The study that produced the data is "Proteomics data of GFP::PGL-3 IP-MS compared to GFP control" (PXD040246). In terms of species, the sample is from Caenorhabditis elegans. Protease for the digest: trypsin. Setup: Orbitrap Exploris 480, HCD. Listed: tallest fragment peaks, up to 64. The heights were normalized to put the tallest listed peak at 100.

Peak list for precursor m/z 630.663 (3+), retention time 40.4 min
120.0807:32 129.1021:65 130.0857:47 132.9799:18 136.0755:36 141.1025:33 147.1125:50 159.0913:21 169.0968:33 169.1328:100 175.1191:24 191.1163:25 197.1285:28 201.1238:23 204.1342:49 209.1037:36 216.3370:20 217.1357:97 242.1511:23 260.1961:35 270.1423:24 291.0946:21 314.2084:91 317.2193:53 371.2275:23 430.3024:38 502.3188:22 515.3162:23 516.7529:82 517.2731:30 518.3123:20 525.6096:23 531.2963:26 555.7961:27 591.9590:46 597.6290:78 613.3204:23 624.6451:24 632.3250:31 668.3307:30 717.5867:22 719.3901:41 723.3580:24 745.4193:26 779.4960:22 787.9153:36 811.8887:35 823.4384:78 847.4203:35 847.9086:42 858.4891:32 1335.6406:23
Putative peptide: LMAHLVDHDLINEELK (firm, 99%)
Modifications: none
Theoretical neutral mass: 1888.9717 Da
Intensity explained: 36%
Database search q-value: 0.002
Peak assignments:
- 217.1357: a2
- 516.7529: b9(2+)
- 823.4384: y14(2+)
- 129.1021: y1-H2O
- 147.1125: y1
- 130.0857: y1-NH3
- 719.3901: y12(2+)
- 787.9153: y13(2+)
- 260.1961: y2
- 858.4891: y7
- 632.3250: y5
- 555.7961: y9(2+)
- 745.4193: y6
- 525.6096: y13(3+)
- 371.2275: y3-H2O